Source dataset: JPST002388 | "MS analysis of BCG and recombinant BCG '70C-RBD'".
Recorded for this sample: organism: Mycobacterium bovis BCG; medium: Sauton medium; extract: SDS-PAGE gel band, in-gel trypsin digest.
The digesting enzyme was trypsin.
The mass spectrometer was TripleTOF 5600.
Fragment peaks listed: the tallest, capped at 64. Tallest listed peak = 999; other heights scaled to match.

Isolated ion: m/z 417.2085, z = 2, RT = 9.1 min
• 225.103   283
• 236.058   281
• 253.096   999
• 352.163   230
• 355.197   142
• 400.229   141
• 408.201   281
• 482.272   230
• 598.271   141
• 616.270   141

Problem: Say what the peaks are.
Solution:
b2 253.096
precursor-H2O(2+) 408.201
b3 352.163
b5-H2O 598.271
b5 616.270

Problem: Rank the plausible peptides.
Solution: DHVYTAK
Match confidence: highly likely, 95%
Alternatives: nothing close

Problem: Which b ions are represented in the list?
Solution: b2, b3 and b5.

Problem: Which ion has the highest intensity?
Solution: The ion observed at m/z 253.096 is b2. It represents the first 2 residues (DH), charge 1+.

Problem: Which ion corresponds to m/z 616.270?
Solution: Assignment for m/z 616.270: b5, i.e. the first 5 residues (DHVYT), charge 1+.